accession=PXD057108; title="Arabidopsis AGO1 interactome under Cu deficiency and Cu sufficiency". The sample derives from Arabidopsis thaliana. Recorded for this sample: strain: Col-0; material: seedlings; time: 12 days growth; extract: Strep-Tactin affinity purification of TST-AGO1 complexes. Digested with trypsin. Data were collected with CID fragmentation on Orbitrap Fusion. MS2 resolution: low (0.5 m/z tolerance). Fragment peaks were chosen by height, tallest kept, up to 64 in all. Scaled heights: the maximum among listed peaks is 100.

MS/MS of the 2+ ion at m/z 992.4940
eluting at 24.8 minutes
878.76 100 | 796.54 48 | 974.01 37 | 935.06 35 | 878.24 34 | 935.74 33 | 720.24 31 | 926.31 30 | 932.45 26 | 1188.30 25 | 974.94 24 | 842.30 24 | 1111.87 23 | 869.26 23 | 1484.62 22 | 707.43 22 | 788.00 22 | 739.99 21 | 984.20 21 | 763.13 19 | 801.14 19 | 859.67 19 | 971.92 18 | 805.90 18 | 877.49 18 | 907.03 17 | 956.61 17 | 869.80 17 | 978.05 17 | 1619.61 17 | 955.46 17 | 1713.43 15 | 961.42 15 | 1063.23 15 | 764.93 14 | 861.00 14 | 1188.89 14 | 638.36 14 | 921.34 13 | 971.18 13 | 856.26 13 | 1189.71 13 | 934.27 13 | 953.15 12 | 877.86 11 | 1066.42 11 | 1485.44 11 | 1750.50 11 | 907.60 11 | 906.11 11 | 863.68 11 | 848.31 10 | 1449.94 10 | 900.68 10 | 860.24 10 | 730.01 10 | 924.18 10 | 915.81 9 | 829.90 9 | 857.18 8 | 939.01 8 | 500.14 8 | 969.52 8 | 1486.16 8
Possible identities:
1. GTGQRPSGQGFDQHSAVVR (90%)
Elemental formula: C82H130N30O28; Monoisotopic mass: 1982.9671 Da; Error: +3.2 ppm; Backbone bonds with an ion: 4 of 18; Neutral mass: 1982.973 Da; Stretches of unproven order: G1-R5, P6-Q9, F11-D12, Q13-R19
Ion assignments: b5+ = 500.14 | y7+ = 796.54 | b9+ = 869.26 | b10+ = 926.31 | b12+ = 1188.30 | y14+ = 1484.62 | y14+ M+1 = 1485.44